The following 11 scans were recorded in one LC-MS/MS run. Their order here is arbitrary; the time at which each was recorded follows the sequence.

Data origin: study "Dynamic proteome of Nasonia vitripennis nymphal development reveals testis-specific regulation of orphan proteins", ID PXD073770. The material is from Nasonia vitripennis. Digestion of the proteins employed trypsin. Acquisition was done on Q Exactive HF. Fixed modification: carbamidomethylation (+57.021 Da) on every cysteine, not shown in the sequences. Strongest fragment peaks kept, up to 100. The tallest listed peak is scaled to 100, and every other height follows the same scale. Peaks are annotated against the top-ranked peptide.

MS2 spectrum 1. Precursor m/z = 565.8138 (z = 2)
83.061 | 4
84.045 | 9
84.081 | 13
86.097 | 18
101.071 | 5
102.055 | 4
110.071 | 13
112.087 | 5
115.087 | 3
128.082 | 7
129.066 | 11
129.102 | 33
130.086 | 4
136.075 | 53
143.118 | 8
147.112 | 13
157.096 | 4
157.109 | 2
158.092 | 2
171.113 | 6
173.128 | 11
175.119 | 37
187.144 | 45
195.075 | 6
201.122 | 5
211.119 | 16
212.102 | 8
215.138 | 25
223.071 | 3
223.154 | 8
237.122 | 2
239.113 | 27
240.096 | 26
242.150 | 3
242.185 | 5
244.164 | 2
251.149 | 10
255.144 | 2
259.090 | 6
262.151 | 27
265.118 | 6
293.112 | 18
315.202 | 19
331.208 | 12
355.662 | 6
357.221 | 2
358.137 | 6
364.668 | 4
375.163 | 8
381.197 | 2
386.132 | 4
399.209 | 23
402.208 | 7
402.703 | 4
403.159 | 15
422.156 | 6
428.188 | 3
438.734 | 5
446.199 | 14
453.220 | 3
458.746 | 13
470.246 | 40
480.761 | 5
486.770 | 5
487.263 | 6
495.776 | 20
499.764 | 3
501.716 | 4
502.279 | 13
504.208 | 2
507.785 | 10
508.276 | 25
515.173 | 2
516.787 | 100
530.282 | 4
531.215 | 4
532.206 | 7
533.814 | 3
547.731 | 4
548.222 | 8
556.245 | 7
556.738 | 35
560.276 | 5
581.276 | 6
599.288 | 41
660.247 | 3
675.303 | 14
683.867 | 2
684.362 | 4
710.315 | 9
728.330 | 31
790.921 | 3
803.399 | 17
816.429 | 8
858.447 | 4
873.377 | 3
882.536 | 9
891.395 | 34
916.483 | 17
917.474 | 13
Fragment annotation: 84.081 -> immonium K-17 | 86.097 -> immonium L/I | 112.087 -> immonium R-17 | 157.109 -> y1-18 | 158.092 -> y1-17 | 175.119 -> y1 | 187.144 -> a2 | 215.138 -> b2 | 331.208 -> y3 | 402.208 -> y7^2 | 458.746 -> y8^2 | 470.246 -> b9-17^2 | 560.276 -> y5 | 675.303 -> y6 | 803.399 -> y7 | 916.483 -> y8
ID: TIIKDNDGVR (near certain)
RT: 18.2 min

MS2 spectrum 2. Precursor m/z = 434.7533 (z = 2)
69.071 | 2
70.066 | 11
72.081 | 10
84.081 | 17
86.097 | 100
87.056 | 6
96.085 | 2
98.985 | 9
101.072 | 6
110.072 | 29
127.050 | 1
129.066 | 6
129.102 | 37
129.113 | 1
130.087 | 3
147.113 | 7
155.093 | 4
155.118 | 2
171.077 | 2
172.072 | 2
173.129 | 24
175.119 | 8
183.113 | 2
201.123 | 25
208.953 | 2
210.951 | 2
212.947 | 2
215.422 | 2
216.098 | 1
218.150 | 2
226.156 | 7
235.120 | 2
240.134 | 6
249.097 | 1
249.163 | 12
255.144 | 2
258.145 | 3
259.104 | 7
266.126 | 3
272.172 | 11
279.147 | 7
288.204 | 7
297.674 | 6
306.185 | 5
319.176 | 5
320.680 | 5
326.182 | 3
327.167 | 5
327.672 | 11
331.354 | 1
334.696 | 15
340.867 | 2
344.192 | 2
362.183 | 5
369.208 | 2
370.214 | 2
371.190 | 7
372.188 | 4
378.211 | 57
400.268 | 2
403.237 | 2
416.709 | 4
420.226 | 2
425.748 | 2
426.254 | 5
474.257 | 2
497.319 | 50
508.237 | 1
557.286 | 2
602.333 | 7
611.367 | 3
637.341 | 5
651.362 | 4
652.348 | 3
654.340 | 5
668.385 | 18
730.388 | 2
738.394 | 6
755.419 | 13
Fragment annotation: 70.066 -> immonium P | 84.081 -> immonium K-17 | 86.097 -> immonium L/I | 87.056 -> immonium N | 129.113 -> immonium R | 172.072 -> int GN | 173.129 -> a2 | 175.119 -> y1 | 183.113 -> b2-18 | 201.123 -> b2 | 226.156 -> int PK | 240.134 -> b3-18 | 249.163 -> y4^2 | 255.144 -> y2-17 | 258.145 -> b3 | 259.104 -> int SGN | 272.172 -> y2 | 297.674 -> y5-17^2 | 306.185 -> y5^2 | 326.182 -> y6-17^2 | 334.696 -> y6^2 | 344.192 -> a4 | 369.208 -> y7-18^2 | 372.188 -> b4 | 378.211 -> y7^2 | 400.268 -> y3 | 425.748 -> p-18^2 | 497.319 -> y4 | 611.367 -> y5 | 651.362 -> y6-17 | 668.385 -> y6 | 738.394 -> y7-17 | 755.419 -> y7
ID: ISGNPKPR (near certain)
RT: 6.9 min

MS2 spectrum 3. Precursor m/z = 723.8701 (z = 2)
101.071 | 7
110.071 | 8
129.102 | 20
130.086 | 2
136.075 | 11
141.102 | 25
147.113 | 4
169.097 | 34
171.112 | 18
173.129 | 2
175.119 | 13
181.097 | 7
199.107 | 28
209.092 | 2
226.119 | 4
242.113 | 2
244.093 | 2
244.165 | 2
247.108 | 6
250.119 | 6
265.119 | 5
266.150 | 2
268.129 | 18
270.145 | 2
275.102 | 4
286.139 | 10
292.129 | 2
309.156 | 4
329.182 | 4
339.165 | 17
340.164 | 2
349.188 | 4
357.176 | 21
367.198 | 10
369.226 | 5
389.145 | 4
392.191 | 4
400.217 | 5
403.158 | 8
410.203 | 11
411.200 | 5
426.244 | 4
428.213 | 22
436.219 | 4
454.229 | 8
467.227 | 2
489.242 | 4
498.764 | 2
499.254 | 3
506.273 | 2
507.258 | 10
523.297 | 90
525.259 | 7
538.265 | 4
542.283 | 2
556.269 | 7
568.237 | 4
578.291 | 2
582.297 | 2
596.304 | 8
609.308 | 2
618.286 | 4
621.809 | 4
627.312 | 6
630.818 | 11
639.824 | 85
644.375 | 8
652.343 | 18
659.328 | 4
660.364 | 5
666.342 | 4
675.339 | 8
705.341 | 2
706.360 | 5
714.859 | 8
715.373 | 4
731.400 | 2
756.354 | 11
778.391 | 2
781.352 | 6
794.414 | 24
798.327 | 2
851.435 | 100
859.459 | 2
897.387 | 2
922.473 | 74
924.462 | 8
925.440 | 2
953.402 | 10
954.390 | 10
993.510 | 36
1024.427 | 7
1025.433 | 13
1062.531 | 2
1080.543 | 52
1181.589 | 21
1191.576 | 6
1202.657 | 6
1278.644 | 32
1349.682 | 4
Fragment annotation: 141.102 -> a2 | 169.097 -> b2 | 171.112 -> int PT-28 | 175.119 -> y1 | 181.097 -> int PT-18 | 199.107 -> int PT | 266.150 -> b3 | 268.129 -> int PTS-18 | 270.145 -> int APT | 286.139 -> int PTS | 349.188 -> b4-18 | 357.176 -> int APTS | 367.198 -> b4 | 369.226 -> y3 | 426.244 -> y4 | 428.213 -> int PTSAA | 436.219 -> b5-18 | 454.229 -> b5 | 506.273 -> y5-17 | 507.258 -> b6-18 | 523.297 -> y5 | 578.291 -> b7-18 | 582.297 -> y13-18^2 | 596.304 -> b7 | 630.818 -> y14-18^2 | 639.824 -> y14^2 | 652.343 -> y6 | 666.342 -> y15-18^2 | 675.339 -> y15^2 | 714.859 -> p-18^2 | 794.414 -> y8 | 851.435 -> y9 | 922.473 -> y10 | 993.510 -> y11 | 1062.531 -> y12-18 | 1080.543 -> y12 | 1181.589 -> y13 | 1278.644 -> y14 | 1349.682 -> y15
ID: PAPTSAAGAAEPGPPR (near certain)
RT: 27.6 min

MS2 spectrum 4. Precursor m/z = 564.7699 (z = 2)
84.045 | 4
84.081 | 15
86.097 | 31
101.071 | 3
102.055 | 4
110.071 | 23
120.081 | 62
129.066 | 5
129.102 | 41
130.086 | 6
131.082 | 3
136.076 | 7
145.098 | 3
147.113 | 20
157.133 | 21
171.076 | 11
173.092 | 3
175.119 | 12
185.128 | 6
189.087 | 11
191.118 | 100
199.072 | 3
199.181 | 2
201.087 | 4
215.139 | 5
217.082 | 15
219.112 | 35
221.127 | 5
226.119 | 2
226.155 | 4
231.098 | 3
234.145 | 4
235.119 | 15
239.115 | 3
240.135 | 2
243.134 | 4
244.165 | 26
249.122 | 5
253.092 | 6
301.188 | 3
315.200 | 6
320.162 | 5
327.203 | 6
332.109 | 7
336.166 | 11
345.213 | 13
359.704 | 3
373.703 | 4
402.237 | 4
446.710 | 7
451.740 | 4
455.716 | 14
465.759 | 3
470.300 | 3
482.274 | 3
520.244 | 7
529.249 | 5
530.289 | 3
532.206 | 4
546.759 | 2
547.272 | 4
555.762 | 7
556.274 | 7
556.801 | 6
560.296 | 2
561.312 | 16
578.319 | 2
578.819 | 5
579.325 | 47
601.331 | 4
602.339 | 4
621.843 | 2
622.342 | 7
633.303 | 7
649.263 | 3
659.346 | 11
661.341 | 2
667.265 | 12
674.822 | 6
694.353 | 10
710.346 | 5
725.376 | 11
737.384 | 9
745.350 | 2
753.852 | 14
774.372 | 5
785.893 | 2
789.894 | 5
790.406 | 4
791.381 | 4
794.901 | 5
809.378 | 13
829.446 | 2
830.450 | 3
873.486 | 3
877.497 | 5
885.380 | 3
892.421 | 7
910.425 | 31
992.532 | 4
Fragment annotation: 84.081 -> immonium K-17 | 110.071 -> immonium H | 120.081 -> immonium F | 129.102 -> y1-18 | 130.086 -> y1-17 | 147.113 -> y1 | 191.118 -> a2 | 219.112 -> b2 | 221.127 -> int FT-28 | 226.155 -> y2-18 | 235.119 -> int PH | 239.115 -> int HT | 244.165 -> y2 | 249.122 -> int FT | 320.162 -> b3 | 327.203 -> y3-18 | 332.109 -> int TDD | 336.166 -> int PHT | 345.213 -> y3 | 446.710 -> y8-18^2 | 455.716 -> y8^2 | 482.274 -> y4 | 520.244 -> y9-18^2 | 529.249 -> y9^2 | 532.206 -> b5-18 | 555.762 -> p-18^2 | 561.312 -> y5-18 | 579.325 -> y5 | 694.353 -> y6 | 809.378 -> y7 | 885.380 -> b8 | 892.421 -> y8-18 | 910.425 -> y8
ID: AFTDDPHTPK (near certain)
Probably mixed in: TDTESPTKEVAQSPAK [z=3] - 217.082 -> b2 | 315.200 -> y3 | 402.237 -> y4 | 530.289 -> y5 | 601.331 -> y6 | 829.446 -> y8
RT: 19.3 min

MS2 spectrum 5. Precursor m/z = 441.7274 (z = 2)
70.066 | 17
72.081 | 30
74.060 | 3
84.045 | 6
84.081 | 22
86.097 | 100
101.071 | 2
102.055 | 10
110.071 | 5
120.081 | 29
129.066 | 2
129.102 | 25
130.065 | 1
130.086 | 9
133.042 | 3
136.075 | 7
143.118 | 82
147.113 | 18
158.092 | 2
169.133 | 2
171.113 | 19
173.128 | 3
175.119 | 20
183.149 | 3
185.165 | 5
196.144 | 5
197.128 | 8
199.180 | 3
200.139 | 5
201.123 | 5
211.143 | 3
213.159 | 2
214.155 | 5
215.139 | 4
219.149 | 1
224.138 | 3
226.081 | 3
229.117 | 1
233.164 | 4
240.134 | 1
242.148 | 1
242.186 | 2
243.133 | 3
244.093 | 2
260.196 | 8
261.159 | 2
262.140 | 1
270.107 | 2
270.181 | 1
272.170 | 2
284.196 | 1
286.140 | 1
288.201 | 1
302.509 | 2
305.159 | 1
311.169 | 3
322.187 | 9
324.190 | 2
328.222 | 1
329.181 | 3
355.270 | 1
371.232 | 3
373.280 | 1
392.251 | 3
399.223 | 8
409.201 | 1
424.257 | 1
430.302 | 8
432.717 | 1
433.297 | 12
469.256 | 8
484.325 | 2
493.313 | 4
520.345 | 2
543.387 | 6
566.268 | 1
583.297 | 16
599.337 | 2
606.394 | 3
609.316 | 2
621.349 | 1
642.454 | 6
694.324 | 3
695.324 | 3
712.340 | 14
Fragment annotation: 84.045 -> immonium E-18 | 86.097 -> immonium L/I | 102.055 -> immonium E | 120.081 -> immonium F | 143.118 -> a2 | 158.092 -> y1-17 | 171.113 -> b2 | 175.119 -> y1 | 215.139 -> int LE-28 | 226.081 -> int EN-18 | 243.133 -> int LE | 244.093 -> int EN | 305.159 -> y2-17 | 322.187 -> y2 | 432.717 -> p-18^2 | 469.256 -> y3 | 566.268 -> y4-17 | 583.297 -> y4 | 694.324 -> y5-18 | 712.340 -> y5
ID: GLENFFR (near certain)
RT: 65.6 min

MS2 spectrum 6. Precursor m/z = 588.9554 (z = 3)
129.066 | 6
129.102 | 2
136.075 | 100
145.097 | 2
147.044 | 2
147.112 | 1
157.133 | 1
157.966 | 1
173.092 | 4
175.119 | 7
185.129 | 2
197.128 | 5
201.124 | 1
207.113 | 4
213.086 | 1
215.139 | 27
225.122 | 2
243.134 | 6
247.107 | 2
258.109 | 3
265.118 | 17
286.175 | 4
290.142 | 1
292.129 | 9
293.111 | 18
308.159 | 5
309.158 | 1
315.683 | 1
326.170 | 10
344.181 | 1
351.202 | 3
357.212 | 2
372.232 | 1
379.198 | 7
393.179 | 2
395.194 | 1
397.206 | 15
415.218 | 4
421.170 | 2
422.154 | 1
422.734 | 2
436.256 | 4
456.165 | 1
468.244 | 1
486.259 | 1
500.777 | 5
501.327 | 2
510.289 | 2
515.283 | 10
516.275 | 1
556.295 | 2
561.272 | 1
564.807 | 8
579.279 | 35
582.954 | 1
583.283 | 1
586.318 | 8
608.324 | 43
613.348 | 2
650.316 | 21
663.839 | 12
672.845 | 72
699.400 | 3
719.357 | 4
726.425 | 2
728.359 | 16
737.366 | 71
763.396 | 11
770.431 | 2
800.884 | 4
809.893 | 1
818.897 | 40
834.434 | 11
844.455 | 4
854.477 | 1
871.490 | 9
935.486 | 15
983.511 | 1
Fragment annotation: 129.066 -> b2 | 136.075 -> immonium Y | 175.119 -> y1 | 258.109 -> int QE | 265.118 -> int YE-28 | 292.129 -> b3 | 293.111 -> int YE | 315.683 -> y5^2 | 372.232 -> y6^2 | 421.170 -> b4 | 422.154 -> int YEE | 436.256 -> y7^2 | 500.777 -> y8^2 | 501.327 -> y4 | 556.295 -> y9-17^2 | 564.807 -> y9^2 | 582.954 -> p-18^3 | 583.283 -> p-17^3 | 608.324 -> y10^2 | 613.348 -> y5-17 | 663.839 -> y11-18^2 | 672.845 -> y11^2 | 726.425 -> y6-17 | 728.359 -> y12-18^2 | 737.366 -> y12^2 | 809.893 -> y13-18^2 | 818.897 -> y13^2 | 854.477 -> y7-17 | 983.511 -> y8-17
ID: GAYEESQEQLEAVRR (near certain)
Probably mixed in: EITALAPSTM(+15.99)K [z=2] - 147.112 -> y1 | 243.134 -> b2 | 344.181 -> b3 | 395.194 -> y3 | 415.218 -> b4 | 579.279 -> y5 | 650.316 -> y6 | 763.396 -> y7 | 834.434 -> y8 | 935.486 -> y9
RT: 36.3 min

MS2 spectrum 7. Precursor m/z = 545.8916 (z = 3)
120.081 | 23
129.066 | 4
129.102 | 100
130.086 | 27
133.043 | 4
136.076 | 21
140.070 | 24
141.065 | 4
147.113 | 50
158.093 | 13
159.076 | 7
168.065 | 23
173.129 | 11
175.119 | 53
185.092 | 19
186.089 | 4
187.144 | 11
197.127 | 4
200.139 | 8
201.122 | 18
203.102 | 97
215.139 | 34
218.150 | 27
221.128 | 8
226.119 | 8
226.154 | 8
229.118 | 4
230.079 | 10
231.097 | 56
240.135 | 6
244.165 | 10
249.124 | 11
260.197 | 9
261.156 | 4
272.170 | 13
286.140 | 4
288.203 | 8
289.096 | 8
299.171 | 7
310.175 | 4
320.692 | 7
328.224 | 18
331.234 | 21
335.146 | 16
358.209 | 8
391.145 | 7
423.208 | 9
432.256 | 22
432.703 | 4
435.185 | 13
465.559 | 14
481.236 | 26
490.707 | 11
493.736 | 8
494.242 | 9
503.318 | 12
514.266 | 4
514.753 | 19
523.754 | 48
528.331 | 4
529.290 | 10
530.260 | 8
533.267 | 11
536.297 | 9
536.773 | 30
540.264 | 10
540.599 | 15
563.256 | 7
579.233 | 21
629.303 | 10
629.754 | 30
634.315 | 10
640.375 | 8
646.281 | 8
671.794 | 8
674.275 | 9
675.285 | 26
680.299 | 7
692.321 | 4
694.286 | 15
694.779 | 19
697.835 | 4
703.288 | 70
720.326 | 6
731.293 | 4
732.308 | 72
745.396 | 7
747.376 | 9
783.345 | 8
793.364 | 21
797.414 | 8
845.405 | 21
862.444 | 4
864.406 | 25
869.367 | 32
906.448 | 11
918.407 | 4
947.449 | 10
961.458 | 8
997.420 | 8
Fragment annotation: 120.081 -> immonium F | 133.043 -> immonium C(cam) | 158.093 -> y1-17 | 175.119 -> y1 | 203.102 -> a2 | 231.097 -> b2 | 335.146 -> y2 | 435.185 -> y7^2 | 490.707 -> y8-17^2 | 579.233 -> y9^2 | 629.754 -> y10^2 | 675.285 -> y5 | 694.286 -> y11-18^2 | 694.779 -> y11-17^2 | 703.288 -> y11^2 | 732.308 -> y6 | 869.367 -> y7 | 997.420 -> y8
ID: TEFTCQHGPNECR (near certain)
RT: 18.8 min

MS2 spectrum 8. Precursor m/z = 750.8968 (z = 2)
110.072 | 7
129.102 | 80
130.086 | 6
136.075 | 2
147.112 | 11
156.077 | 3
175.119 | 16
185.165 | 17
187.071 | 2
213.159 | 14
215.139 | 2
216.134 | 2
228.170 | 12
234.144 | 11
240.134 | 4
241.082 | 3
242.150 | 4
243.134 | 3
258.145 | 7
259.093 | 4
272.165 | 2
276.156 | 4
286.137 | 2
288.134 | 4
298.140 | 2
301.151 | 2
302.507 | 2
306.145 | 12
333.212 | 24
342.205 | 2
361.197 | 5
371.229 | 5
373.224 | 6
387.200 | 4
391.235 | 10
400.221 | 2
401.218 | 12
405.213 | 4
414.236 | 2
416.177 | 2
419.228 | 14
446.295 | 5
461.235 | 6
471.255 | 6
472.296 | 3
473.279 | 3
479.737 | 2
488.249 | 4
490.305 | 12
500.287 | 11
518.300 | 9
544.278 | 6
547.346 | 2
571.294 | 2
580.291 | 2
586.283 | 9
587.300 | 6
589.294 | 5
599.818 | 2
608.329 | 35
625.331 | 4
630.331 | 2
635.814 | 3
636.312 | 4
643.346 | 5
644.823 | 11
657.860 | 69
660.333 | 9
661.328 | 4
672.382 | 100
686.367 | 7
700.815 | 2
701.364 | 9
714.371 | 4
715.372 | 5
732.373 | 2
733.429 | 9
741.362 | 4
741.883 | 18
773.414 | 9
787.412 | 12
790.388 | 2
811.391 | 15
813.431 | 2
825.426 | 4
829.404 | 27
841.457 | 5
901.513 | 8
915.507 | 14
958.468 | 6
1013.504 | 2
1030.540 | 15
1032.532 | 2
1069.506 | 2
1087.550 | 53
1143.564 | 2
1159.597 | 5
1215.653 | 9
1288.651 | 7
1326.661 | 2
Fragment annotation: 175.119 -> y1 | 187.071 -> b2 | 215.139 -> int TL | 228.170 -> int VK | 258.145 -> a3 | 286.137 -> b3 | 301.151 -> int KGD | 361.197 -> y2 | 400.221 -> int DVKG | 401.218 -> int TLW | 414.236 -> b4 | 416.177 -> int GDKD | 471.255 -> b5 | 544.278 -> y9^2 | 586.283 -> b6 | 599.818 -> y10-17^2 | 608.329 -> y10^2 | 657.860 -> y11^2 | 672.382 -> y5 | 714.371 -> b7 | 715.372 -> y12^2 | 741.883 -> p-18^2 | 787.412 -> y6 | 811.391 -> b8-18 | 829.404 -> b8 | 915.507 -> y7 | 1013.504 -> y8-17 | 1030.540 -> y8 | 1087.550 -> y9 | 1215.653 -> y10 | 1326.661 -> b12
ID: ADVKGDKDPTLWR (near certain)
RT: 29.4 min

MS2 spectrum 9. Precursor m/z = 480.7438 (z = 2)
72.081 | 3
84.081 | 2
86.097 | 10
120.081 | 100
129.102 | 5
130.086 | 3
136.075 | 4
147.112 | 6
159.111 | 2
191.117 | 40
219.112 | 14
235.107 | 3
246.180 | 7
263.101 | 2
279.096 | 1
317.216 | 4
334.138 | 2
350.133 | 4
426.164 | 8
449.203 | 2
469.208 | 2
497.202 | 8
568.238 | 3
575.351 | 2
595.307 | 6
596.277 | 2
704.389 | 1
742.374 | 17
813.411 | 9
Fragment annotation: 72.081 -> immonium V | 84.081 -> immonium K-17 | 120.081 -> immonium F | 129.102 -> y1-18 | 130.086 -> y1-17 | 136.075 -> immonium Y | 147.112 -> y1 | 191.117 -> a2 | 219.112 -> b2 | 235.107 -> int YA | 246.180 -> y2 | 263.101 -> int FD | 279.096 -> int DY | 317.216 -> y3 | 334.138 -> int AFD | 350.133 -> int DYA | 426.164 -> int FDY | 449.203 -> int DYAV | 497.202 -> int AFDY | 595.307 -> y5 | 742.374 -> y6 | 813.411 -> y7
ID: FAFDYAVK (near certain)
RT: 59.9 min

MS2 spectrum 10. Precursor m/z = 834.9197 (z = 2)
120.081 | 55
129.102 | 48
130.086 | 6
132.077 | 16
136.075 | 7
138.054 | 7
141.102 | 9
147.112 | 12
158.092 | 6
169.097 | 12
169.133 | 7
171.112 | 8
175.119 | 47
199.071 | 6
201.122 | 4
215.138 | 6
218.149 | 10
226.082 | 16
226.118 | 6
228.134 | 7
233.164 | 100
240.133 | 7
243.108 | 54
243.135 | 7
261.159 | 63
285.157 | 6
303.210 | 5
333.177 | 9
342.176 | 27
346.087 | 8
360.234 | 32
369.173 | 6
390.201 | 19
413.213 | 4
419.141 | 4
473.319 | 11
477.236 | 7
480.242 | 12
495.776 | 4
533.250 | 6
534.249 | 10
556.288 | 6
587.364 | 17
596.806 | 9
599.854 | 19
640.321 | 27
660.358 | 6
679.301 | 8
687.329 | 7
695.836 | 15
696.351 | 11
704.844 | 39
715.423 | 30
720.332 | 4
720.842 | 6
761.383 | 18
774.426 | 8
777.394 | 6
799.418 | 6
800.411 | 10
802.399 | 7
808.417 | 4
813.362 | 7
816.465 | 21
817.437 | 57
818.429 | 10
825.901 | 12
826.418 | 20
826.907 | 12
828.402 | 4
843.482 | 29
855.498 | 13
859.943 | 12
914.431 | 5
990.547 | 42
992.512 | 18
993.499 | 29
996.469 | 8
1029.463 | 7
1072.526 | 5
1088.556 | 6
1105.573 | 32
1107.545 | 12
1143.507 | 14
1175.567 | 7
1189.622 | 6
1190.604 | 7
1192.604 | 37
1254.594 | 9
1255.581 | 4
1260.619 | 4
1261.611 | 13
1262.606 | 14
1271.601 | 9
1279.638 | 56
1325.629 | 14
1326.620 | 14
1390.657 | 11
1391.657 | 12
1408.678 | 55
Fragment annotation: 120.081 -> immonium F | 158.092 -> y1-17 | 171.112 -> int IG | 175.119 -> y1 | 215.138 -> int LE-28 | 228.134 -> int NI | 233.164 -> a2 | 243.108 -> int QN | 243.135 -> int LE | 261.159 -> b2 | 285.157 -> int NIG | 303.210 -> y2 | 360.234 -> y3 | 390.201 -> b3 | 413.213 -> int QNIG | 419.141 -> int ESSD | 473.319 -> y4 | 477.236 -> b4 | 495.776 -> y8^2 | 587.364 -> y5 | 596.806 -> y10^2 | 640.321 -> y11^2 | 695.836 -> y12-18^2 | 704.844 -> y12^2 | 715.423 -> y6 | 761.383 -> y13^2 | 843.482 -> y7 | 990.547 -> y8 | 1088.556 -> y9-17 | 1105.573 -> y9 | 1175.567 -> y10-17 | 1192.604 -> y10 | 1262.606 -> y11-17 | 1279.638 -> y11 | 1390.657 -> y12-18 | 1391.657 -> y12-17 | 1408.678 -> y12
ID: FLESSDFQQNIGKR (near certain)
RT: 46.6 min

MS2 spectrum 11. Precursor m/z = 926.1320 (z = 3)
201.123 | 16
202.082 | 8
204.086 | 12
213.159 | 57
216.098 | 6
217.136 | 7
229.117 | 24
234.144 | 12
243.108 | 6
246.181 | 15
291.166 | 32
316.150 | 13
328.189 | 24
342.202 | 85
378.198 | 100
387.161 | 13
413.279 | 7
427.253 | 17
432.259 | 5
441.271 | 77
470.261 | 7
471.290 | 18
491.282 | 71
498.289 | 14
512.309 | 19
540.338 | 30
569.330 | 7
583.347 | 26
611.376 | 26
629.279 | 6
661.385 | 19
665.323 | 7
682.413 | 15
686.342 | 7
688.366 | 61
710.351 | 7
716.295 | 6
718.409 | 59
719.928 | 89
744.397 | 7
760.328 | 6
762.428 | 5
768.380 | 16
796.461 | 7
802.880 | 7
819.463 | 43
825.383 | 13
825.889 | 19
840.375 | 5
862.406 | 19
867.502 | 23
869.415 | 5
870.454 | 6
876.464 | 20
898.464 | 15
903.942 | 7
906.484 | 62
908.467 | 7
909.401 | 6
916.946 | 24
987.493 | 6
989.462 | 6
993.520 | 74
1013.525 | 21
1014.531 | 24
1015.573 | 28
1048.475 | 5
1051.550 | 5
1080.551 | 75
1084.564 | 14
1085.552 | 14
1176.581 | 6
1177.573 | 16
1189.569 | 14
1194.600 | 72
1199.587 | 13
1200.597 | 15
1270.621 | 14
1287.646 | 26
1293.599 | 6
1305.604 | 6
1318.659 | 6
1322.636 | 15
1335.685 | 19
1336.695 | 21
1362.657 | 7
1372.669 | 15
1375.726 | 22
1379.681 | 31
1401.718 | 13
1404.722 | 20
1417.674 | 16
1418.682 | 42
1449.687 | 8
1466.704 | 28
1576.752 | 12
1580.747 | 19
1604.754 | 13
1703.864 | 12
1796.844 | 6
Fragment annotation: 201.123 -> int IS | 202.082 -> int NS | 213.159 -> b2 | 216.098 -> int SQ | 229.117 -> int VE | 234.144 -> y2 | 243.108 -> int QN | 291.166 -> y3 | 328.189 -> int VEV | 342.202 -> b3 | 378.198 -> y4 | 387.161 -> int NANS | 427.253 -> int VEVV | 441.271 -> b4 | 491.282 -> y5 | 540.338 -> b5 | 611.376 -> b6 | 661.385 -> y7 | 682.413 -> b7 | 718.409 -> y8 | 796.461 -> b8 | 819.463 -> y9 | 906.484 -> y10 | 993.520 -> y11 | 1051.550 -> b11-17 | 1080.551 -> y12 | 1176.581 -> y13-18 | 1177.573 -> y13-17 | 1194.600 -> y13 | 1362.657 -> y15-17 | 1379.681 -> y15 | 1449.687 -> y16-17 | 1466.704 -> y16 | 1580.747 -> y17
ID: IVEVVAANANSQNSGQNSSSTGGIISGSK (near certain)
RT: 50.1 min